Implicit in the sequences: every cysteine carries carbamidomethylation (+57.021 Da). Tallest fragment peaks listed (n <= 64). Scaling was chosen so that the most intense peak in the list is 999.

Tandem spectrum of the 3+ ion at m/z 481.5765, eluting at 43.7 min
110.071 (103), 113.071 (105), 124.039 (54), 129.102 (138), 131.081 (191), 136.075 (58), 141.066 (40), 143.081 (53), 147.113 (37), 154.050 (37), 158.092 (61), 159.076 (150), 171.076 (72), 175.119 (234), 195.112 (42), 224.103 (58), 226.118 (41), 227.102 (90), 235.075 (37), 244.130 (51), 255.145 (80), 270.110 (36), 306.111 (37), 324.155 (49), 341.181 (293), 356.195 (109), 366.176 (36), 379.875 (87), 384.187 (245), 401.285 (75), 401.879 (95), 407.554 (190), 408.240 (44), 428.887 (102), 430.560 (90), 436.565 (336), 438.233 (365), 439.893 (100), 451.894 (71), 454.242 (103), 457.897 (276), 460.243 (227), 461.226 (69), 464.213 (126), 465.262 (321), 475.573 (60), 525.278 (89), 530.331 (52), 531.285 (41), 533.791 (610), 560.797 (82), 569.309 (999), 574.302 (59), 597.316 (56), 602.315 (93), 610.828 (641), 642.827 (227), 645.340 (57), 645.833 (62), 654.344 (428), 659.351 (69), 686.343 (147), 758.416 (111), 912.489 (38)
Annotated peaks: 175.119 y1 +R, 401.285 y3 +LL, 530.331 y4 +E, 408.240 y6++ +RE, 465.262 y7++ +N, 533.791 y8++ +H, 569.309 y9++ +A, 379.875 y9+++, 642.827 y10++ +M[Oxidation], 428.887 y10+++, 686.343 y11++ +S, 457.897 y11+++, 159.076 b2 +AS, 306.111 b3 +M[Oxidation], 158.092 y1-NH3, 912.489 y7-NH3, 525.278 y8-NH3++, 560.797 y9-NH3++, 610.828 y10-CH4SO++, 654.344 y11-CH4SO++, 141.066 b2-H2O, 131.081 a2, 460.243 parent-CH4SO+++, 475.573 parent-H2O+++, 110.071 imm. H
Assignment: ASM[Oxidation]AHNREELLR - high
Theoretical neutral mass: 1441.7096 Da | Precursor mass error: -1.3 ppm | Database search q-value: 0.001 | Source protein: Band 3 anion transport protein (Slc4a1, P04919) | Measured neutral mass: 1441.708 Da | Order taken from the database: R7-E8

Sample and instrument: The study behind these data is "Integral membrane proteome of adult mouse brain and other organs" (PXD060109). Sample organism: Mus musculus. Experimental condition: genotype: wild type; material: lung; extract: integral membrane fraction (carbonate-extracted); time: adult. enzyme=trypsin.